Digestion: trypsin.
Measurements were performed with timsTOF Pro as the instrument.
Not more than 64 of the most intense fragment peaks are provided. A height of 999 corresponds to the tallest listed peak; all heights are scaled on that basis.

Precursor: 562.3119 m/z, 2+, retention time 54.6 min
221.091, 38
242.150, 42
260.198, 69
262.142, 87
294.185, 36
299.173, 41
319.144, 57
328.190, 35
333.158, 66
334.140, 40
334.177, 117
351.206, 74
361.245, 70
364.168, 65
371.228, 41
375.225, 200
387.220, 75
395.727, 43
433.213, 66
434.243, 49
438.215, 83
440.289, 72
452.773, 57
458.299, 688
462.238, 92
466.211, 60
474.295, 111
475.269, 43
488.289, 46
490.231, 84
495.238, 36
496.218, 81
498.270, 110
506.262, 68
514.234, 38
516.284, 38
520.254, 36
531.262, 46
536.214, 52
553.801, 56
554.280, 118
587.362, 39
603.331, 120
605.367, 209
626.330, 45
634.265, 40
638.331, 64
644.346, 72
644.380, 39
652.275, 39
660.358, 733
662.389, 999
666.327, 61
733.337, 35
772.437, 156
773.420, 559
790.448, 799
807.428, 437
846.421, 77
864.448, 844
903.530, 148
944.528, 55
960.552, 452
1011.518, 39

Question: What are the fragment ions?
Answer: 260.198 y2+ +IK, 361.245 y3+ +T, 458.299 y4+ +P, 605.367 y5+ +F, 662.389 y6+ +G, 790.448 y7+ +Q, 395.727 y7++, 903.530 y8+ +I, 960.552 y9+ +G, 221.091 b2+ +YG, 334.177 b3+ +I, 462.238 b4+ +Q, 666.327 b6+ +GF, 440.289 y4-H2O+, 587.362 y5-H2O+, 294.185 y5-H2O++, 644.380 y6-H2O+, 772.437 y7-H2O+, 773.420 y7-NH3+, 846.421 b8-H2O+, 434.243 a4+, 638.331 a6+, 553.801 parent-NH3++, 242.150 internal IQ, 299.173 internal GIQ, 333.158 internal QGF

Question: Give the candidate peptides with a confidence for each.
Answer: YGIQGFPTIK (almost certain)

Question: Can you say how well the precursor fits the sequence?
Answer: Error +1.7 ppm vs. calculated m/z 562.3109.